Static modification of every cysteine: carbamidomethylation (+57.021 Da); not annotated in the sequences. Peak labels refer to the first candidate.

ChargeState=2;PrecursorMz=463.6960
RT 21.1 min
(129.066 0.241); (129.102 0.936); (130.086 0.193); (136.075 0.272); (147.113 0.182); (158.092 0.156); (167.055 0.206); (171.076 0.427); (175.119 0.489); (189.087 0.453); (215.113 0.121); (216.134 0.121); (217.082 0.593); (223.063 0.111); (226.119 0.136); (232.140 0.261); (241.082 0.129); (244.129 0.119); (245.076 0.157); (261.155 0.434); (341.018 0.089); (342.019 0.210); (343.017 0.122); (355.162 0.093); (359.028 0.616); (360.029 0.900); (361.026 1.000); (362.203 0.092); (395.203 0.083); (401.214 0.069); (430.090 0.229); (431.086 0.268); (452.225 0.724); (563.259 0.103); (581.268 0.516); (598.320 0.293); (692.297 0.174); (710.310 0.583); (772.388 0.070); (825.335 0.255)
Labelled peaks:
y1 +R 175.119
y2 +G 232.140
y3 +Y 395.203
y4 +G 452.225
y5 +E 581.268
y6 +E 710.310
y7 +D 825.335
b2 +TD 217.082
y1-NH3 158.092
y2-NH3 215.113
y5-H2O 563.259
y6-H2O 692.297
a2 189.087
immonium Y 136.075
Candidates:
  TDEEGYGR (secure, 99%)
PTMs: none | Calculated monoisotopic mass: 925.3777 Da | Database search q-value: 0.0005 | Observed mass: 925.377 Da | Peptide ends: one end was not made by the enzyme

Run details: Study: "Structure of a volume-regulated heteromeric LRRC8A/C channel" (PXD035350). The study covers Homo sapiens and Mus musculus. Proteins were digested with trypsin. MS instrument: Orbitrap Exploris 480.